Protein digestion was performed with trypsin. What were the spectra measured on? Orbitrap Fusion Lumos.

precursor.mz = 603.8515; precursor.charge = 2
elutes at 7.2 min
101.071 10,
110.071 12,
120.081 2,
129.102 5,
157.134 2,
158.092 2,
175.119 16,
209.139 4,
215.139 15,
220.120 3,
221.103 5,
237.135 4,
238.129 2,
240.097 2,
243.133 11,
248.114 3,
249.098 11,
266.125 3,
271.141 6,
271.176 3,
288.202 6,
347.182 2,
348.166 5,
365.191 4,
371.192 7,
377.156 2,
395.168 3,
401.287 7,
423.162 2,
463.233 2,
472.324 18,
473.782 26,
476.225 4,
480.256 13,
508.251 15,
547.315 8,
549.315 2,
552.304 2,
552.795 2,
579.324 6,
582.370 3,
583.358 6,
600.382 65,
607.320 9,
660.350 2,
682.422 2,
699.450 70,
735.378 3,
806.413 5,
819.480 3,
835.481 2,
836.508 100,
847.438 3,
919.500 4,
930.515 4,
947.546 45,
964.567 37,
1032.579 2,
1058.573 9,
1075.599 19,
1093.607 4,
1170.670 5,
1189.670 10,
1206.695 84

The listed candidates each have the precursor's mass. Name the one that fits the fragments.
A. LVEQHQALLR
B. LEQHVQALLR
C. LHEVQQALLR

B, peptide LEQHVQALLR.

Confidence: confident, 99%
What each peak is:
- y7, 836.508
- precursor, 1206.695
- y6, 699.450
- y5, 600.382
- y8-NH3, 947.546
- y8, 964.567
- y9-H2O, 1075.599
- y4, 472.324
- y1, 175.119
- a2, 215.139
- b4, 508.251
- a4, 480.256
- immonium H, 110.071
- b2, 243.133
- immonium Q, 101.071
- b5, 607.320
- y3, 401.287
- b3, 371.192
- y2, 288.202
- a5, 579.324
- y5-NH3, 583.358
- b7, 806.413
- b8, 919.500
- internal HV, 237.135
- internal QHV, 365.191
- y9, 1093.607
- internal HV-CO, 209.139
- y2-NH3, 271.176
- internal QH, 266.125
- b6, 735.378
- internal EQH, 395.168
- y7-NH3, 819.480
- internal EQH-H2O, 377.156
- internal QH-CO, 238.129
- b9, 1032.579
- y1-NH3, 158.092
- y6-NH3, 682.422